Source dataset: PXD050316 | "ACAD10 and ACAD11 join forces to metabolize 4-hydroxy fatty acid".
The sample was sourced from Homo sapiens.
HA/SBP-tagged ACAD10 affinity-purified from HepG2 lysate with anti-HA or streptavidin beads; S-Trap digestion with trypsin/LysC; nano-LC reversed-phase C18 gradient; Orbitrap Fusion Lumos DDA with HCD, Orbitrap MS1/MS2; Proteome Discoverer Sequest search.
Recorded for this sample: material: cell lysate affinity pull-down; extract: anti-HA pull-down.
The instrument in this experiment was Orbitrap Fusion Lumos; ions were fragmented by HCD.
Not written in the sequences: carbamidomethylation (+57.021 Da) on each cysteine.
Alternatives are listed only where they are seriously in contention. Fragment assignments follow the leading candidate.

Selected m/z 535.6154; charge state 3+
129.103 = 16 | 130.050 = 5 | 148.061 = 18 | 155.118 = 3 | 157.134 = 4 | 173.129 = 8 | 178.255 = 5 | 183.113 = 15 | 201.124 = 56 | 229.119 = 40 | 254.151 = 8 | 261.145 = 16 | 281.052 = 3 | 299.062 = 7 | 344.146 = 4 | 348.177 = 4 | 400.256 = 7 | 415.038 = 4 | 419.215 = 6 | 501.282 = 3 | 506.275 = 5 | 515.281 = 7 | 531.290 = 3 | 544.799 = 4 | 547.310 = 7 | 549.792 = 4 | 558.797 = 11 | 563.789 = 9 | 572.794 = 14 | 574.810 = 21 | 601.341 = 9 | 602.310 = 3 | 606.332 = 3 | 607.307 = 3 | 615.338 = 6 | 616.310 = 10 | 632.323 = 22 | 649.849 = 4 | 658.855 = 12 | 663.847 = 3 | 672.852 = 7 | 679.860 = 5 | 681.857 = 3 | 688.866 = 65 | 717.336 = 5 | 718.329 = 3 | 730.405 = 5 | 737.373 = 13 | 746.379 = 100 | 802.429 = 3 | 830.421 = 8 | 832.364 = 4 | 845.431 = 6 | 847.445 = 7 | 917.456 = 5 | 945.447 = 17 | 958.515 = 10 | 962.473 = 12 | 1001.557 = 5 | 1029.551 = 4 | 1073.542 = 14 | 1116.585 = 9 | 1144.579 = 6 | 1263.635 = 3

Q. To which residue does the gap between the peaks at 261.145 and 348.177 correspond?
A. A difference of 87.032 is observed; it matches serine (S), residue mass 87.032.

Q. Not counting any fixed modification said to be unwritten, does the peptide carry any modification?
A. No, nothing to report.

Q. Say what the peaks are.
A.
y1	148.061
y2	261.145
y3	348.177
y4	419.215
y5	547.310
y9 2+	531.290
y10 2+	574.810
y11	1263.635
y11 2+	632.323
y12 2+	688.866
y13 2+	746.379
b2	229.119
b8	945.447
b12 2+	672.852
y1-H2O	130.050
y12-H2O 2+	679.860
y13-H2O 2+	737.373
b12-H2O 2+	663.847
a2	201.124
a8	917.456
DLD internal	344.146
LKAS internal	400.256
MRNL internal	515.281

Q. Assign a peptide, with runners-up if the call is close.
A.
#1 IDLDSMRNLKASLE (firm, 99%)

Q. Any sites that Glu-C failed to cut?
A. None present.

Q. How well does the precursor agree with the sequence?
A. The theoretical value, m/z 535.6153, yields a relative error of +0.3 ppm.